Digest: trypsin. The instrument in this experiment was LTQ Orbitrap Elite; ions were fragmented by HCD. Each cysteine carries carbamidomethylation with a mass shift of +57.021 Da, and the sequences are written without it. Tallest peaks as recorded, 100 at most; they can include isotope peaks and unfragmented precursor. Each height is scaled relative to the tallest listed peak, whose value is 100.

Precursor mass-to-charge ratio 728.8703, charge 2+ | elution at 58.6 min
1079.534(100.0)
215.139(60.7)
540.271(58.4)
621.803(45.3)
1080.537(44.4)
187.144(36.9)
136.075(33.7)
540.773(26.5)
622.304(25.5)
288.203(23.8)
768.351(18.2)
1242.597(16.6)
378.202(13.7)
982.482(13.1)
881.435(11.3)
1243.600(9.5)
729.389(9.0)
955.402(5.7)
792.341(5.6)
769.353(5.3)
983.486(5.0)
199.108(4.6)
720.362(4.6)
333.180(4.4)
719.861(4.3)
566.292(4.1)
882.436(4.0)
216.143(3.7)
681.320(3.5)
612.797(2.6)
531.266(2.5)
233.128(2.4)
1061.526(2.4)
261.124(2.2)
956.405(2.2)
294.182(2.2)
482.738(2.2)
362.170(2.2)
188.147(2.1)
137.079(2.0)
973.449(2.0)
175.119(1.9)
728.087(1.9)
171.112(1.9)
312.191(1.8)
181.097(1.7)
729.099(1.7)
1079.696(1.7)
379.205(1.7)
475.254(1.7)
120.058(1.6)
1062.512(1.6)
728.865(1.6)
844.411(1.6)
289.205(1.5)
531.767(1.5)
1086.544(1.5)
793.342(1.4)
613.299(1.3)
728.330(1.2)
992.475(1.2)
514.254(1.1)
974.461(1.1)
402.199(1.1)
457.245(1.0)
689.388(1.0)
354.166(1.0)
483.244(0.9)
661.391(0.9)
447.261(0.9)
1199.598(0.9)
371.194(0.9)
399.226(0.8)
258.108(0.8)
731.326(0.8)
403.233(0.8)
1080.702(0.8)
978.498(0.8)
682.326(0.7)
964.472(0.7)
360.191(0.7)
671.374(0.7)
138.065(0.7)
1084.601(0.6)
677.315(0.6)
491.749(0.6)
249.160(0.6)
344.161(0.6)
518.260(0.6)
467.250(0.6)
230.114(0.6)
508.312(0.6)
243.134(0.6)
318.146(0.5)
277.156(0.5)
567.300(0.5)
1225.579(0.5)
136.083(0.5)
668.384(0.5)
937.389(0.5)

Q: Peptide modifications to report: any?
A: No, none.

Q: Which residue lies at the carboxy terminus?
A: Arginine (R).

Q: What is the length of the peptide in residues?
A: It has 12 residues.

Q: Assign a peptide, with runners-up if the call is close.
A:
1. TLYPTLSDYDIR: 99%

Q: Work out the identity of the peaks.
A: 136.075 = Y immonium; 137.079 = Y immonium M+1; 171.112 = internal PT-CO; 175.119 = y1; 181.097 = internal PT-H2O; 187.144 = a2; 188.147 = a2 M+1; 199.108 = internal PT; 215.139 = b2; 216.143 = b2 M+1; 233.128 = internal YP-CO; 249.160 = internal LY-CO; 261.124 = internal YP; 277.156 = internal LY; 288.203 = y2; 289.205 = y2 M+1; 294.182 = internal PTL-H2O; 312.191 = internal PTL; 344.161 = internal YPT-H2O; 360.191 = b3-H2O; 362.170 = internal YPT; 378.202 = b3; 379.205 = b3 M+1; 399.226 = internal PTLS; 403.233 = y3; 447.261 = a4; 457.245 = b4-H2O; 475.254 = b4; 482.738 = y8-H2O++; 483.244 = y8-H2O++ M+1; 491.749 = y8++; 531.266 = y9-H2O++; 531.767 = y9-H2O++ M+1; 540.271 = y9++; 540.773 = y9++ M+1; 566.292 = y4; 567.300 = y4 M+1; 612.797 = y10-H2O++; 613.299 = y10-H2O++ M+1; 621.803 = y10++; 622.304 = y10++ M+1; 661.391 = a6; 671.374 = b6-H2O; 677.315 = internal PTLSDY; 681.320 = y5; 682.326 = y5 M+1; 689.388 = b6; 719.861 = parent-H2O++; 720.362 = parent-NH3++; 728.865 = parent++; 768.351 = y6; 769.353 = y6 M+1; 881.435 = y7; 882.436 = y7 M+1; 964.472 = y8-H2O; 982.482 = y8; 983.486 = y8 M+1; 1061.526 = y9-H2O; 1062.512 = y9-NH3; 1079.534 = y9; 1080.537 = y9 M+1; 1225.579 = y10-NH3; 1242.597 = y10; 1243.600 = y10 M+1

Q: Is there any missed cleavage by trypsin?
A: None.

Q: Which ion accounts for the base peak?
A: That peak, m/z 1079.534, is y9: the last 9 residues (PTLSDYDIR), charge 1+.

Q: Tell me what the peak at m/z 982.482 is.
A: The ion y8 gives the peak at m/z 982.482; it corresponds to the last 8 residues (TLSDYDIR), charge 1+.